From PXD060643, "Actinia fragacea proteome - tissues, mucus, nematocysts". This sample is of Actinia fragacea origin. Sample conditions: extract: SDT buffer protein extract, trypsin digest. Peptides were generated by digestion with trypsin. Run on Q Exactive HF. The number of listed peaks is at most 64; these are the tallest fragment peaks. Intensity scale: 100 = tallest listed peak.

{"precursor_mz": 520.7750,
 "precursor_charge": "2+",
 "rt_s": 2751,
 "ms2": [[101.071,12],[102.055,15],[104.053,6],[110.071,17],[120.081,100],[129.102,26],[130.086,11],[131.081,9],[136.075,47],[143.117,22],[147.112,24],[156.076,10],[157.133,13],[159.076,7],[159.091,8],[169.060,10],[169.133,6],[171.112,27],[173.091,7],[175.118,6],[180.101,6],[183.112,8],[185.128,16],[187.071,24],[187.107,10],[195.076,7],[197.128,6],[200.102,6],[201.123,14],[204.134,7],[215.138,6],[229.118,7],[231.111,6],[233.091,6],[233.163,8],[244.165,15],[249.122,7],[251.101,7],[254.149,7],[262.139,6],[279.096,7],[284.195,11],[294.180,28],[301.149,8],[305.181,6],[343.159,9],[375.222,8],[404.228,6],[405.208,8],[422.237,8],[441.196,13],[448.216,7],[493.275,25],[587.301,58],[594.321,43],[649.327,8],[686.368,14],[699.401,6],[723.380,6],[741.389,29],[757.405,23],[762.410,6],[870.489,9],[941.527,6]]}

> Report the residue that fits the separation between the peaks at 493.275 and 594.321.
Gap 101.046: threonine (T), residue mass 101.048.

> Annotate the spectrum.
147.112 [y1], 294.180 [y2], 422.237 [y3], 493.275 [y4], 594.321 [y5], 741.389 [y6], 187.071 [b2], 129.102 [y1-18], 130.086 [y1-17], 404.228 [y3-18], 405.208 [y3-17], 723.380 [y6-18], 169.060 [b2-18], 102.055 [a1], 159.076 [a2], 301.149 [int(TAQ)], 448.216 [int(FTAQ)], 101.071 [imm. Q], 120.081 [imm. F]

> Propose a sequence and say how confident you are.
EGLFTAQFK
Conf.: firm
Next best: n/a